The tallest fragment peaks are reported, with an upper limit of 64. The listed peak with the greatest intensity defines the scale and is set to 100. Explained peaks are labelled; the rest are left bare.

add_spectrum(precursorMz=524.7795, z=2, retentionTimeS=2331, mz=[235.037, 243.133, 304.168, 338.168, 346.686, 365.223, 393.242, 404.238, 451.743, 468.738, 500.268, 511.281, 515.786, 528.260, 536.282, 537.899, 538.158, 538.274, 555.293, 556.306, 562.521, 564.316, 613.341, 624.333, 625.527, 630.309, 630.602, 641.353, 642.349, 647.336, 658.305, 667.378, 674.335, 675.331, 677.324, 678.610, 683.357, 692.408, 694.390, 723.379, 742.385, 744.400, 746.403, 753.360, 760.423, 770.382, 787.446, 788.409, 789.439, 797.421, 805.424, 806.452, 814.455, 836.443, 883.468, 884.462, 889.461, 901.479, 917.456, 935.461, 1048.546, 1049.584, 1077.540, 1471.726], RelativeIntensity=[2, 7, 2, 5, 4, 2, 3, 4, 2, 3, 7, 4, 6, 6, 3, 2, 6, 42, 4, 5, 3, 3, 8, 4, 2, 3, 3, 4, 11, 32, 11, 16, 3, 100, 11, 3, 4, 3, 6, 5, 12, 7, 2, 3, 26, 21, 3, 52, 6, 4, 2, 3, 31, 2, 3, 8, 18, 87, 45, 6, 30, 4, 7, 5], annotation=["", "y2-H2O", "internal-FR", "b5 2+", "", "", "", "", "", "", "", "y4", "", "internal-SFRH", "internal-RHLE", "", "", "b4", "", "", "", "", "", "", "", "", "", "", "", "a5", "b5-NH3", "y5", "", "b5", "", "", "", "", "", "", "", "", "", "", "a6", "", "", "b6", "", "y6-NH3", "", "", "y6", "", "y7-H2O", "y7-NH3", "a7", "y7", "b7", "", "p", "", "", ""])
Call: FSFRHLEL (prob. 0.99)
Formula: C50H73N13O12
Theoretical neutral mass: 1047.5502 Da
Mass error: -5.4 ppm
Intensity explained: 72%
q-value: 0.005
Protein: B-cell scaffold protein with ankyrin repeats (BANK1, Q8NDB2)
Organism: Homo sapiens
Order not fixed by the main ion series: none

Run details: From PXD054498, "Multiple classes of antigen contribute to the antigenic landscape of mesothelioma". The sample material stems from Homo sapiens. Experimental condition: material: pleural effusion cells; clinical group: epithelioid malignant pleural mesothelioma; extract: HLA class I peptides (W6/32 immunoprecipitation). No protease step here; the peptides were measured undigested. Mass spectrometer: Bruker Daltonics timsTOF series.